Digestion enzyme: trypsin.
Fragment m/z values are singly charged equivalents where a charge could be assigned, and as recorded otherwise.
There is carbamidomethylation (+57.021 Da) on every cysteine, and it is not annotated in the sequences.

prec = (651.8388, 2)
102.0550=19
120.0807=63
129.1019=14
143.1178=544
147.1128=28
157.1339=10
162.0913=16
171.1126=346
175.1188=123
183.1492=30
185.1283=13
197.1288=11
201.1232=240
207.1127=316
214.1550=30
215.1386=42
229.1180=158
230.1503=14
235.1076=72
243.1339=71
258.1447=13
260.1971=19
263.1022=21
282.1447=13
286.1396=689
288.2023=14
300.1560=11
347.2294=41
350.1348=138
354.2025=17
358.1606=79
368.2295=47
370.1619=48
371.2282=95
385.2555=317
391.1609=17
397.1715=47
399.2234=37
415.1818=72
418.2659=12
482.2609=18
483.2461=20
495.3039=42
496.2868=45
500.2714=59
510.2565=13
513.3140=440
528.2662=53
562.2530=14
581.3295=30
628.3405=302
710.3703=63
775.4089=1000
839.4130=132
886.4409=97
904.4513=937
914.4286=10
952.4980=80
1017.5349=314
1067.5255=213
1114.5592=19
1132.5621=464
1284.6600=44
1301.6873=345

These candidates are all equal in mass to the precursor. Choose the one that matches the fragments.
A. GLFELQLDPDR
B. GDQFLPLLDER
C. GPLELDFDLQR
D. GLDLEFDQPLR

D; GLDLEFDQPLR. Tally of matched b and y ions: 3 for A, 1 for B, 1 for C and 13 for D.

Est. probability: 99%
Annotated peaks: 775.4089 [y6] | 904.4513 [y7] | 286.1396 [b3] | 143.1178 [a2] | 1132.5621 [y9] | 513.3140 [y4] | 171.1126 [b2] | 385.2555 [y3] | 1017.5349 [y8] | 628.3405 [y5] | 201.1232 [internal-LD-CO] | 229.1180 [internal-LD] | 175.1188 [y1] | 886.4409 [y7-H2O] | 371.2282 [a4] | 358.1606 [internal-DLE] | 235.1076 [internal-FD-CO] | 243.1339 [internal-LE] | 120.0807 [F immonium] | 500.2714 [y8-H2O++] | 528.2662 [b5] | 368.2295 [y3-NH3] | 496.2868 [y4-NH3] | 215.1386 [internal-LE-CO] | 495.3039 [y4-H2O] | 399.2234 [b4] | 263.1022 [internal-FD] | 1114.5592 [y9-H2O] | 102.0550 [E immonium] | 391.1609 [internal-FDQ] | 288.2023 [y2] | 510.2565 [b5-H2O] | 258.1447 [a3]